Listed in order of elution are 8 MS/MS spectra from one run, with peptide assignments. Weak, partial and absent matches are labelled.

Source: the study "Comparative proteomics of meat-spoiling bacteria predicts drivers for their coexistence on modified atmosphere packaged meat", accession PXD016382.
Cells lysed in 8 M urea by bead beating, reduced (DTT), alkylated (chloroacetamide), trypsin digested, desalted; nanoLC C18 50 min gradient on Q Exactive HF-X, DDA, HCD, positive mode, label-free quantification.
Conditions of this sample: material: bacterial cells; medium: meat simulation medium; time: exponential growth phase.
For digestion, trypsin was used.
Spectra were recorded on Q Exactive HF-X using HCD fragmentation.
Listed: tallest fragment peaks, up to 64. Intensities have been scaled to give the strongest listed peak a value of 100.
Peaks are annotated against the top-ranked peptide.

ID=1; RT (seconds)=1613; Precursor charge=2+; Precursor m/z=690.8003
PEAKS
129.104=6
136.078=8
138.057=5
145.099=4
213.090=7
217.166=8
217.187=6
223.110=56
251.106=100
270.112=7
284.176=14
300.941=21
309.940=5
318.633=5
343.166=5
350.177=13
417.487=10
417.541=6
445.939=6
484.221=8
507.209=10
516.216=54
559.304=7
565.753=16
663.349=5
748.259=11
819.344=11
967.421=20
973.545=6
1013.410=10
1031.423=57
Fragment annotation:
ion	m/z
y2 +HK	284.176
y7	819.344
y9 +PD	1031.423
y9++	516.216
y10++ +V	565.753
b2 +SY	251.106
b3 +V	350.177
y1-H2O	129.104
y9-CH4SO	967.421
y9-H2O	1013.410
y9-H2O++	507.209
a2	223.110
int. PD	213.090
int. PDG	270.112
imm(Y)	136.078
Candidate: SYVPDGM[Oxidation]SEDHK
Probability correct: 90%

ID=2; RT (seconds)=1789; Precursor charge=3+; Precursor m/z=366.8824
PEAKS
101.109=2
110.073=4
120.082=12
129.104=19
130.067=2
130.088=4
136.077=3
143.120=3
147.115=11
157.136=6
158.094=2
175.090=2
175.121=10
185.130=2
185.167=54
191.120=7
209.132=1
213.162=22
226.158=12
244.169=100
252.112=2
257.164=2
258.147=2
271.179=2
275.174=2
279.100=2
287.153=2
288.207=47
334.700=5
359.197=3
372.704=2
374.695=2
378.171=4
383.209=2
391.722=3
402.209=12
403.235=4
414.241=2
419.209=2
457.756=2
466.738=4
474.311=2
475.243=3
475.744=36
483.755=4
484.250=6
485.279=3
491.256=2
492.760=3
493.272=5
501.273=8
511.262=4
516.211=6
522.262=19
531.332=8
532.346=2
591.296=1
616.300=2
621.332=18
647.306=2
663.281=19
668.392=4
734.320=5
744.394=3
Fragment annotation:
ion	m/z
y1 +K	147.115
y2 +Q	275.174
y4 +PE	501.273
y5 +D	616.300
y6 +K	744.394
y6++	372.704
y8++ +GI	457.756
y9++ +A	493.272
b2 +LA	185.130
y1-H2O	129.104
y1-NH3	130.088
y2-H2O	257.164
y2-NH3	258.147
y4-NH3	484.250
a2	157.136
imm(K)	101.109
Candidate: LAGIKDPEQK
Probability correct: 90%

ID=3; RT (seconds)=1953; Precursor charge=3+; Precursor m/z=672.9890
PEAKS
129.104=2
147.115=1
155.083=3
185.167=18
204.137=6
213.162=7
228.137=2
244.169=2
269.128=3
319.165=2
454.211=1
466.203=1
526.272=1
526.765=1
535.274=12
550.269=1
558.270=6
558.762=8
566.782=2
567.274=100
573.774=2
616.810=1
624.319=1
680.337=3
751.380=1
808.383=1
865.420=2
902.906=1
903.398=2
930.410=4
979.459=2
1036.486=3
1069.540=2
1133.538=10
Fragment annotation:
ion	m/z
y1 +K	147.115
y2 +P	244.169
y17++	902.906
b2 +VL	213.162
y1-H2O	129.104
a2	185.167
Candidate: VLGDQTASSGDESFNQHPK
Probability correct: 60%

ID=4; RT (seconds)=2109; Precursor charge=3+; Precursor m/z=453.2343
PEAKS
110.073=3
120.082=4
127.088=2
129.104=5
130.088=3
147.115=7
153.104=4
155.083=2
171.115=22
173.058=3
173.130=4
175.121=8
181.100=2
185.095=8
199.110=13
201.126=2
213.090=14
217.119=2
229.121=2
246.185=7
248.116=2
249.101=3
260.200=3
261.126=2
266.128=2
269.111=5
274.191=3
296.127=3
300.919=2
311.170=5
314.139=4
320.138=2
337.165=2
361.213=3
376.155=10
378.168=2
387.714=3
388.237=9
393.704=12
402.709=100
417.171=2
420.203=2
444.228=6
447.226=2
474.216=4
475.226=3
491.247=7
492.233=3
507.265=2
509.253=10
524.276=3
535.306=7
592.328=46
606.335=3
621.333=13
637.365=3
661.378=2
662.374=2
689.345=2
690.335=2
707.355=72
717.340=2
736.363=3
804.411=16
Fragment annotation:
ion	m/z
y1 +K	147.115
y2 +V	246.185
y3 +D	361.213
y4 +Y	524.276
y5 +P	621.333
y5++	311.170
y6 +D	736.363
b2 +QH	266.128
b3 +A	337.165
b5 +TA	509.253
y1-H2O	129.104
y1-NH3	130.088
b2-H2O	248.116
b2-NH3	249.101
b3-NH3	320.138
b4-H2O	420.203
b5-H2O	491.247
imm(H)	110.073
Candidate: QHATAIDPYDVK
Probability correct: 90%

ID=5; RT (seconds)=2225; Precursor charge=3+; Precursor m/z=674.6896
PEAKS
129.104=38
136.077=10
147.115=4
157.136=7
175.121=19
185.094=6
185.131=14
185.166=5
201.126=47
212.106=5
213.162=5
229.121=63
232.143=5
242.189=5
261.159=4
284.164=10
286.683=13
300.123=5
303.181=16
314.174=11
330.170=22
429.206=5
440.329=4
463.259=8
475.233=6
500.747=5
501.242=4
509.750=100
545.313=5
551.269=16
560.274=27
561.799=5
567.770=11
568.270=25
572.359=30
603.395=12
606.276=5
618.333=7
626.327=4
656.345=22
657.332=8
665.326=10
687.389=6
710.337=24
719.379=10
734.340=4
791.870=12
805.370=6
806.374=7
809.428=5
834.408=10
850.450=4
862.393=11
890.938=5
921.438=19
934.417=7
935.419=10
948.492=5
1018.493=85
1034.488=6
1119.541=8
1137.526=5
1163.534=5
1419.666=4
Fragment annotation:
ion	m/z
y1 +R	175.121
y5	572.359
y5++	286.683
y6 +D	687.389
y7 +Y	850.450
y10 +GDD	1137.526
y13 +PNA	1419.666
y13++	710.337
y14++ +Y	791.870
y16++ +VV	890.938
b2 +KI	242.189
b4 +VV	440.329
b5 +Y	603.395
imm(Y)	136.077
Candidate: KIVVYPNAGDDYDPATKR
Probability correct: 90%
Probably co-isolated: DLTPSDTSQLDR/2 at m/z 674.33, with b2 229.121, b3 330.170, y5 618.333, y6 719.379, y7 834.408, y8 921.438, y9 1018.493, y10 1119.541

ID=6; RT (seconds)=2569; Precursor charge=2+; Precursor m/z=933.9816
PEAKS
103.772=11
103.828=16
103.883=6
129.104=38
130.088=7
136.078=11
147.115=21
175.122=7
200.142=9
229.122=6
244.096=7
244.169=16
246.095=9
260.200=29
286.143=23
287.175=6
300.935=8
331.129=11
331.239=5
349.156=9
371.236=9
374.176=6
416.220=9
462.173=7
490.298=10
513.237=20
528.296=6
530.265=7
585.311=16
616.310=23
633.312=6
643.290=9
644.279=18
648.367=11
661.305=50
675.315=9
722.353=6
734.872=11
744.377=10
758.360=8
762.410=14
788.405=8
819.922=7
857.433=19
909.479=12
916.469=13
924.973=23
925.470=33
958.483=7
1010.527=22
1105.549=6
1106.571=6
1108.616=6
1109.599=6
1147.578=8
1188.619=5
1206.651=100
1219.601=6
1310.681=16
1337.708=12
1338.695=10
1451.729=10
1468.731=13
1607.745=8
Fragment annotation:
ion	m/z
y1 +K	147.115
y2 +L	260.200
y4 +TE	490.298
y6 +GT	648.367
y7 +N	762.410
y8 +F	909.479
y9 +T	1010.527
y10 +V	1109.599
y11 +P	1206.651
y13 +NM	1451.729
b2 +KA	200.142
b3 +S	287.175
b4 +E	416.220
b5 +N	530.265
b6 +M	661.305
b7 +P	758.360
b8 +V	857.433
b9 +T	958.483
b10 +F	1105.549
b11 +N	1219.601
b15	1607.745
y1-H2O	129.104
y1-NH3	130.088
y3-H2O	371.236
b5-NH3	513.237
b6-H2O	643.290
b6-NH3	644.279
a6	633.312
precursor-H2O++	924.973
precursor-NH3++	925.470
int. EN	244.096
int. NM	246.095
int. SEN	331.129
int. SENM	462.173
Candidate: KASENMPVTFNGTTELK
Probability correct: 99%

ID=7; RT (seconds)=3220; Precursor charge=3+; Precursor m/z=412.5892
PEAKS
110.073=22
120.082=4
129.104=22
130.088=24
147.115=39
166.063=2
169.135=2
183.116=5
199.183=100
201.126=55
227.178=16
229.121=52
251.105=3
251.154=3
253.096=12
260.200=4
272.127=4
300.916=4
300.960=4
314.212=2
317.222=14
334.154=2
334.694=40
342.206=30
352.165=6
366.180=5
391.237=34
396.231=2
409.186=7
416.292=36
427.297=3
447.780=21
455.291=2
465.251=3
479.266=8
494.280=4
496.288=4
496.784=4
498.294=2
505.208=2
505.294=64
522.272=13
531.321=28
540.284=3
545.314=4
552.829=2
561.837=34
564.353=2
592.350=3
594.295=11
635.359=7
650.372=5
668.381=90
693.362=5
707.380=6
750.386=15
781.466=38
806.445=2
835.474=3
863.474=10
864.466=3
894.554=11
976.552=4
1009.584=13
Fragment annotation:
ion	m/z
y1 +K	147.115
y2 +L	260.200
y3 +G	317.222
y4 +V	416.292
y5 +D	531.321
y6 +H	668.381
y6++	334.694
y7 +I	781.466
y7++	391.237
y8 +L	894.554
y8++	447.780
y9 +D	1009.584
y9++	505.294
y10++ +I	561.837
b2 +II	227.178
b3 +D	342.206
b4 +L	455.291
b9	976.552
y1-H2O	129.104
y1-NH3	130.088
y6-H2O	650.372
y9-H2O++	496.288
y9-NH3++	496.784
y10-H2O++	552.829
a2	199.183
a3	314.212
a4	427.297
int. ID-CO	201.126
int. ID	229.121
int. IH	251.154
int. HD	253.096
int. DVG	272.127
int. HDV	352.165
int. IHD	366.180
int. HDVG	409.186
int. IHDV	465.251
int. DLIH	479.266
imm(H)	110.073
Candidate: IIDLIHDVGLK
Probability correct: 99%

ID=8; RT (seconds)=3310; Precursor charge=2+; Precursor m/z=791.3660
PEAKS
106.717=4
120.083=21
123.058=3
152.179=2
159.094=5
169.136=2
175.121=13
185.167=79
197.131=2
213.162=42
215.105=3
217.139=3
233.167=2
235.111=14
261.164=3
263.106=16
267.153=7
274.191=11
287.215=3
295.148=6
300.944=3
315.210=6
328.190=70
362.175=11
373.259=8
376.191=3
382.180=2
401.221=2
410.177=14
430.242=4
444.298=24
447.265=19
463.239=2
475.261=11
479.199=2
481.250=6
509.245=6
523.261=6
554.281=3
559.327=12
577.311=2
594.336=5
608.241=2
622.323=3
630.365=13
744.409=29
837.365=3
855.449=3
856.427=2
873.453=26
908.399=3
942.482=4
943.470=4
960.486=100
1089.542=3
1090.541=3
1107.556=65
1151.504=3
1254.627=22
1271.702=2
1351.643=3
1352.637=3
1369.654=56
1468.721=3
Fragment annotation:
ion	m/z
y1 +R	175.121
y3 +PE	401.221
y7	837.365
y8 +A	908.399
y10 +GW	1151.504
y7-H2O++	410.177
a2	217.139
imm(W)	159.094
Candidate: IMWGWAGM[Oxidation]MTPER
Probability correct: 45%
Not ruled out: IMWGWAGMM[Oxidation]TPER 45%
Positional isomers that this scan does not fully resolve.
Probably co-isolated: IVDFFSENADAVVR/2 at m/z 791.41, with b2 213.162, y2 274.191, b3 328.190, y3 373.259, y4 444.298, b4 475.261, y5 559.327, b5 622.323, y6 630.365, y7 744.409, y8 873.453, y9 960.486, y10 1107.556, y11 1254.627, y12 1369.654, y13 1468.721